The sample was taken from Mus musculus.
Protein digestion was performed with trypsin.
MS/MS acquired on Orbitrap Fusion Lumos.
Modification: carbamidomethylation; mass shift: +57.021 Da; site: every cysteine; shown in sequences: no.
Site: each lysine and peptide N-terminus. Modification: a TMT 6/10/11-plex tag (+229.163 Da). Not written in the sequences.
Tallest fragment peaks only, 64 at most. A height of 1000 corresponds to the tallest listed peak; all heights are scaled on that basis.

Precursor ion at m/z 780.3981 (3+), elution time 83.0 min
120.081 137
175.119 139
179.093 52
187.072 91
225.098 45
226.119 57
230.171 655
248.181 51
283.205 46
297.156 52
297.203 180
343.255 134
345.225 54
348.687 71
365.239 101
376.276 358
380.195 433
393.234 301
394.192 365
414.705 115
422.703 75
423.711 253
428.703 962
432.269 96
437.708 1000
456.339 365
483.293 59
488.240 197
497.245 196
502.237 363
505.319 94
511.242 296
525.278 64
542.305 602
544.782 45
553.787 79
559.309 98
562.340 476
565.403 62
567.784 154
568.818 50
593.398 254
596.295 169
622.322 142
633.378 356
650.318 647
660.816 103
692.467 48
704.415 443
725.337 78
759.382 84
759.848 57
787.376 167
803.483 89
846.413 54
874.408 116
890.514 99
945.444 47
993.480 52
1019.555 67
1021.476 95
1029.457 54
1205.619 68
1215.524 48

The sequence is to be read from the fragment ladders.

A precursor at m/z 780.3981 with charge 3+ means a neutral mass of 2338.172 Da.

y ions, from the C-terminus, starting at water plus a proton (19.018):
y1 376.276: +357.258 = K(+229.16)
y2 505.319: +129.043 = E
y3 562.340: +57.021 = G
y4 633.378: +71.038 = A
y5 704.415: +71.037 = A
y6 803.483: +99.068 = V
y7 890.514: +87.031 = S
y8 1019.555: +129.041 = E
y(n) 1205.619: +186.064 = tentatively W, or A + D, or E + G, order unknown
The last y ion falls 1133.56 short of MH+, which corresponds to a gap, not read here

b ions read from the N-terminal end; the starting point is a proton (1.007):
b1 393.234: +392.227 = Y with the terminal +229.16
b3 650.318: +257.084 = tentatively C(+57.02) + P, or E + Q, order unknown
b4 787.376: +137.058 = H
b5 874.408: +87.032 = S
b6 1021.476: +147.068 = F

Joining the ladders at b 1021.476 and y 1205.619: 113.09 = L/I

The steps fix Y(257.084 Da)HSFL(186.064 Da)ESVAAGEK, where a mass stands for residues that they leave open. L is written for L/I.

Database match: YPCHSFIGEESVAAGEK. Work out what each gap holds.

257.084 Da is PC[Carbamidomethyl], whose residues add up to 257.083.
186.064 Da is GE, whose residues add up to 186.064.
Total: 2338.167 Da calculated, 2338.172 Da from the precursor.

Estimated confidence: 99%
Fragment annotation: immonium F = 120.081, int. GE = 187.072, int. HS = 225.098, whole tag = 230.171, a1 = 365.239, y1 = 376.276, b1 = 393.234, b4(2+) = 394.192, b5-H2O(2+) = 428.703, b5(2+) = 437.708, b6-H2O(2+) = 502.237, y2 = 505.319, b6(2+) = 511.242, y3 = 562.340, b7(2+) = 567.784, b8(2+) = 596.295, a3 = 622.322, y4 = 633.378, b3 = 650.318, b9(2+) = 660.816, y5 = 704.415, b10(2+) = 725.337, a4 = 759.382, b11-H2O(2+) = 759.848, b4 = 787.376, y6 = 803.483, a5 = 846.413, b5 = 874.408, y7 = 890.514, a6 = 993.480, y8 = 1019.555, b6 = 1021.476, y10 = 1205.619